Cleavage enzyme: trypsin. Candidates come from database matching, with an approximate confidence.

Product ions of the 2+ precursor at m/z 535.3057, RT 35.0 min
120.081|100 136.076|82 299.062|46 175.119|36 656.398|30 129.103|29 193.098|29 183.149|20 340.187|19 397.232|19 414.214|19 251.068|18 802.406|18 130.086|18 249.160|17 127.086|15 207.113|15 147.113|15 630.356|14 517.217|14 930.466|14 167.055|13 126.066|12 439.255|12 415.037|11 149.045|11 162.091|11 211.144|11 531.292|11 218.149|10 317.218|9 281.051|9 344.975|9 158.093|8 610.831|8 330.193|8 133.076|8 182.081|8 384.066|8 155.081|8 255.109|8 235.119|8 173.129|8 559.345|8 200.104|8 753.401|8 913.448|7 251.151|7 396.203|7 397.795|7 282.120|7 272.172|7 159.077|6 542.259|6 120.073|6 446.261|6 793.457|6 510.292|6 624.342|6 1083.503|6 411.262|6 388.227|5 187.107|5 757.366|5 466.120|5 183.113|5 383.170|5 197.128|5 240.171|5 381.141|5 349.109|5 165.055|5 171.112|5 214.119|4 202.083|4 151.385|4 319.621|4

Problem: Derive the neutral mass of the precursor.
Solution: Taking the proton mass 1.00728 off the m/z and then multiplying by 2 gives 1068.597 Da.

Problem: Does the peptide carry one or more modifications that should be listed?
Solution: Negative.

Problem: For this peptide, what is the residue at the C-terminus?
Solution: The residue is lysine (K).

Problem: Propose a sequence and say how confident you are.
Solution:
  YIHPIEVAK (99%)

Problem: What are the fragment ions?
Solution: 147.113 -> y1 | 218.149 -> y2 | 317.218 -> y3 | 446.261 -> y4 | 559.345 -> y5 | 656.398 -> y6 | 793.457 -> y7 | 397.232 -> y7(2+) | 414.214 -> b3 | 129.103 -> y1-H2O | 130.086 -> y1-NH3 | 388.227 -> y7-H2O(2+) | 396.203 -> b3-H2O | 249.160 -> a2 | 340.187 -> int. PIE | 439.255 -> int. PIEV | 510.292 -> int. PIEVA | 136.076 -> Imm-Y

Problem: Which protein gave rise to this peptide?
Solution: Ribonucleoside-diphosphate reductase (nrdA, A0A918Q5F2, Echinicola pacifica), residues 33 to 41.

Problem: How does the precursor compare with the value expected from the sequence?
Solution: The calculated value is m/z 535.3057, and the resulting error is +0.1 ppm.